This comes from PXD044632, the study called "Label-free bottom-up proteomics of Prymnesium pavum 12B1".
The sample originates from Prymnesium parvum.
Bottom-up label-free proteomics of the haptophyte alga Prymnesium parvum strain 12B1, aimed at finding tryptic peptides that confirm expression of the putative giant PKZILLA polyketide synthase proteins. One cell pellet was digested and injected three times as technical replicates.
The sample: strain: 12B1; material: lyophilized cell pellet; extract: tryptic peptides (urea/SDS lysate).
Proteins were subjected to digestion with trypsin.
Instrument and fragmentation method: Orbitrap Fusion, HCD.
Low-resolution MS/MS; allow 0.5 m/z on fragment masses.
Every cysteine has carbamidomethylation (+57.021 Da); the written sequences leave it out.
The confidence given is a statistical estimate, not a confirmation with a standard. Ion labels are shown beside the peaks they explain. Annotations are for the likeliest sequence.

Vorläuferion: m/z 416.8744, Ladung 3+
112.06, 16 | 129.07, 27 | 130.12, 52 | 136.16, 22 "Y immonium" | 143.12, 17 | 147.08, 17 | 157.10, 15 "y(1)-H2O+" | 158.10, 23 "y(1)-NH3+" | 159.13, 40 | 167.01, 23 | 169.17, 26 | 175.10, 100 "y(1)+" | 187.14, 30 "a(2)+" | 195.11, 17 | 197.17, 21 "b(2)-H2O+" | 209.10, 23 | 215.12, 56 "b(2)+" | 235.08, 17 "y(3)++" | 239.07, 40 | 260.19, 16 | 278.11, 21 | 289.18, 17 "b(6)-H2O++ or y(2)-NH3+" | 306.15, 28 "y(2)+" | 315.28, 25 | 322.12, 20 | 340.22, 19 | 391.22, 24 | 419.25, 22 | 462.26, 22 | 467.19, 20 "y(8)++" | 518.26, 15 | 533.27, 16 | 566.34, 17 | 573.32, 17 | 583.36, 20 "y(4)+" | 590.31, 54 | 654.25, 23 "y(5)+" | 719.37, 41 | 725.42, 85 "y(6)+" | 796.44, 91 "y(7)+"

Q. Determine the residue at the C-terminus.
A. It is arginine (R).

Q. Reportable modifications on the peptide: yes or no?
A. None.

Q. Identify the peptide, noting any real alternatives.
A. LTTHAAANYMR [almost certain]

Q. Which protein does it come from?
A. Proteasome subunit beta (AB1Y20_004132, A0AB34J702), residues 78 to 88.

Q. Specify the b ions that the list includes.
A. b2.

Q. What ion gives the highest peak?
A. At m/z 175.10: y(1)+, corresponding to the last residue (R), charge 1+.